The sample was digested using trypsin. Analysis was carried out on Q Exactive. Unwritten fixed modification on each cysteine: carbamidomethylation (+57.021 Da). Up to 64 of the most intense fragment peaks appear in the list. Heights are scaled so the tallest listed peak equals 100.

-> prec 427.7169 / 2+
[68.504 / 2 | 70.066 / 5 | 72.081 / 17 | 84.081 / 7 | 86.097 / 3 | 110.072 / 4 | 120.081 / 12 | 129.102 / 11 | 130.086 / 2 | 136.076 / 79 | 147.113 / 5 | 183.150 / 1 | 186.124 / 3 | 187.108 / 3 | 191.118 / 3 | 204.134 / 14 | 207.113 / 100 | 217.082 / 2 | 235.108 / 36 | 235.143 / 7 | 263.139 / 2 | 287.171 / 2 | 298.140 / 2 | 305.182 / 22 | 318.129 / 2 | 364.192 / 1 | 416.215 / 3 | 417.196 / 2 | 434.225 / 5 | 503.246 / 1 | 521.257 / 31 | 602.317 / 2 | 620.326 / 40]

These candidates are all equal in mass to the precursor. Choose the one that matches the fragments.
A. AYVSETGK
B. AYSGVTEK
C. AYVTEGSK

Answer: A

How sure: 99%
What each peak is: 72.08: V immonium, 84.08: K-NH3 immonium, 129.10: y1-H2O, 130.09: y1-NH3, 136.08: Y immonium, 147.11: y1, 186.12: y2-H2O, 187.11: y2-NH3, 204.13: y2, 207.11: a2, 217.08: SE internal, 235.11: b2, 235.14: YV-CO internal, 263.14: YV internal, 287.17: y3-H2O, 305.18: y3, 318.13: SET internal, 416.22: y4-H2O, 417.20: y4-NH3, 434.23: y4, 503.25: y5-H2O, 521.26: y5, 602.32: y6-H2O, 620.33: y6